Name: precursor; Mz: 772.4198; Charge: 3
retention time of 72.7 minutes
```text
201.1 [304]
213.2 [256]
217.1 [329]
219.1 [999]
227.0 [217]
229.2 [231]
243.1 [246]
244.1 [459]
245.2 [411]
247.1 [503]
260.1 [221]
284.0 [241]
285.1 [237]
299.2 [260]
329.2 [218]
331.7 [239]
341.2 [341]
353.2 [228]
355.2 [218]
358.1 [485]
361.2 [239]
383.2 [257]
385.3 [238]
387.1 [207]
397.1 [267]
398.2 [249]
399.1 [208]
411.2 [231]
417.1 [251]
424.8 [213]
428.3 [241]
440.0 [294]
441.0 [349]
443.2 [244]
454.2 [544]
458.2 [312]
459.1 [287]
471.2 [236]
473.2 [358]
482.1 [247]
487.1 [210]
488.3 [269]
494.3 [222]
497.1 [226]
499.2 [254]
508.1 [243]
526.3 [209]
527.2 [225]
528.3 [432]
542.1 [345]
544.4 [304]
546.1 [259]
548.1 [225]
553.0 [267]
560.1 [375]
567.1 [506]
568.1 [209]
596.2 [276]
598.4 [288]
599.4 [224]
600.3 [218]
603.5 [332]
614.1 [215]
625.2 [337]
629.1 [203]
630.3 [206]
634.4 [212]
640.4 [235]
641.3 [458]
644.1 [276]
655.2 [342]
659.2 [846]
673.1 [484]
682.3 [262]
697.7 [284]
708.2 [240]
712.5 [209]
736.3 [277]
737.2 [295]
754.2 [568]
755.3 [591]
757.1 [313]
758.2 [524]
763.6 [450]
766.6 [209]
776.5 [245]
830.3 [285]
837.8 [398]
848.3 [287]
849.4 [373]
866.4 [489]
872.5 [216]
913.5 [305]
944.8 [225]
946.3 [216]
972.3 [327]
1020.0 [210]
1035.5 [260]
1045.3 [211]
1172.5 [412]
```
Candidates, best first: {"FHTIYWPIM(ox)LMALDLPLPK": "50%", "FHTIYWPIMLM(ox)ALDLPLPK": "50%"}
The peaks do not settle the modification site.
Taxon: Bacillus subtilis; Measured neutral mass: 2314.238 Da
Identified fragments, taking the likeliest candidate: 227.0 y2-NH3; 244.1 y2; 331.7 b5++; 358.1 a3; 454.2 y4; 473.2 b7++; 499.2 b4 or y9++; 567.1 y5; 568.1 y5 isotope; 603.5 b9++; 682.3 y6; 766.6 parent-H2O+++; 830.3 b6-H2O; 848.3 b6; 866.4 y8

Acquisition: Source organism: Bacillus subtilis subsp. subtilis NCIB 3610 = ATCC 6051 = DSM 10. Enzyme: trypsin. Fragment ions were generated by HCD. Fragments were measured at unit resolution, so match them within 0.5 m/z.